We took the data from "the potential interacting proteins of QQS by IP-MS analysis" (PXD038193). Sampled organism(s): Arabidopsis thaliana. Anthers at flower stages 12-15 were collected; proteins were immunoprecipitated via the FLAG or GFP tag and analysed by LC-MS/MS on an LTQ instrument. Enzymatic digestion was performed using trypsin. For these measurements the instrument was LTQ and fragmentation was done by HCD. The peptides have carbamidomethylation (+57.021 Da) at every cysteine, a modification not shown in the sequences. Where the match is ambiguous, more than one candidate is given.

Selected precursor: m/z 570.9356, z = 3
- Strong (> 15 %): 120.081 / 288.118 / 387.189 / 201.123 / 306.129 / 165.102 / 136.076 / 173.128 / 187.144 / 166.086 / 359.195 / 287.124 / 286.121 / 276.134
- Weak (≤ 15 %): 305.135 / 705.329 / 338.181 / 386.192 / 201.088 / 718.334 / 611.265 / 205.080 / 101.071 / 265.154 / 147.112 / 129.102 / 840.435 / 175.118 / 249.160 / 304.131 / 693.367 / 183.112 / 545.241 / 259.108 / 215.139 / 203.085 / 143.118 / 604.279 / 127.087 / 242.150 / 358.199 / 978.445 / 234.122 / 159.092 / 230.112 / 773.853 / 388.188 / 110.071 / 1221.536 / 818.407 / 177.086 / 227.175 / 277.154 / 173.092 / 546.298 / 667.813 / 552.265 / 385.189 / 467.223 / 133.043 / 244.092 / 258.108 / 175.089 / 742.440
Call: FQTLDQCLTHEYR
Estimated confidence: 99%
Close rivals: none found
Elemental formula: C74H111N21O24S | Theoretical neutral mass: 1709.7832 Da | Precursor error: +1.1 ppm | Measured neutral mass: 1709.785 Da
Identified fragments:
m/z 175.118: y1
m/z 338.181: y2
m/z 467.223: y3
m/z 604.279: y4
m/z 705.329: y5
m/z 818.407: y6
m/z 978.445: y7
m/z 1221.536: y9
m/z 611.265: y9^2
m/z 667.813: y10^2
m/z 718.334: y11^2
m/z 276.134: b2
m/z 545.241: y8-17^2
m/z 773.853: y12-17^2
m/z 259.108: b2-17
m/z 101.071: Q immonium
m/z 110.071: H immonium
m/z 120.081: F immonium
m/z 133.043: C(cam) immonium
m/z 136.076: Y immonium